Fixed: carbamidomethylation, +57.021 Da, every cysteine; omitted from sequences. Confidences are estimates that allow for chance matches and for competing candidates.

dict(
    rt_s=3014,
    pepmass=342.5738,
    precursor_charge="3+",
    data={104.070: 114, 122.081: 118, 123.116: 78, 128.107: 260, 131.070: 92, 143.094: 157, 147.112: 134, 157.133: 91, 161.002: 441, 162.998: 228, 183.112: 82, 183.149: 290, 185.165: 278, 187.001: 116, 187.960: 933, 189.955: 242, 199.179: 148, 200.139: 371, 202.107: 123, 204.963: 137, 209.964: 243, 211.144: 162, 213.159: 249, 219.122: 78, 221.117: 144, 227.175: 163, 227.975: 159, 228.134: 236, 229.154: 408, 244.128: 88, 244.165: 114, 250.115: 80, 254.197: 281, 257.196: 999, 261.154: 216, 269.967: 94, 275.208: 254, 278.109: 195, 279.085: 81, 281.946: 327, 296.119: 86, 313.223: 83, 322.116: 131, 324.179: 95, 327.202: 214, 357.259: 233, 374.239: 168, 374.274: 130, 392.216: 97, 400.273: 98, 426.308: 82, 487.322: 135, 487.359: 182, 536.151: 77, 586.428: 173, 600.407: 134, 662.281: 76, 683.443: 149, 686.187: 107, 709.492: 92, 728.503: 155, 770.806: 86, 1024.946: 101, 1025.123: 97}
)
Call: ILAKLILNK (confidence 0.90)
Modifications: none | Elemental formula: C49H92N12O11 | Precursor error: -1.2 ppm | Matched intensity: 15% | Cleavages seen: 7 of 8 | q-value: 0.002 | Source protein: Small subunit processome component 20 homolog (UTP20, O75691) | Position in protein: 445-453 | Taxon: Homo sapiens | Measured neutral mass: 1024.700 Da | Order not fixed by the main ion series: none
Peak labels:
- y1, 147.11
- y2, 261.15
- y3, 374.24
- y4, 487.32
- y4 2+, 244.17
- y5, 600.41
- y6, 728.50
- y7 2+, 400.27
- b2, 227.18
- b4, 426.31
- y2-NH3, 244.13
- b7-H2O 2+, 374.27
- a2, 199.18

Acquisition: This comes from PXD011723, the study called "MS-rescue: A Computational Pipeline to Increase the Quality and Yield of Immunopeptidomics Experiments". Sample from Homo sapiens. The peptides under study were measured in the absence of a protease digestion step. Data were collected on Orbitrap Fusion Lumos.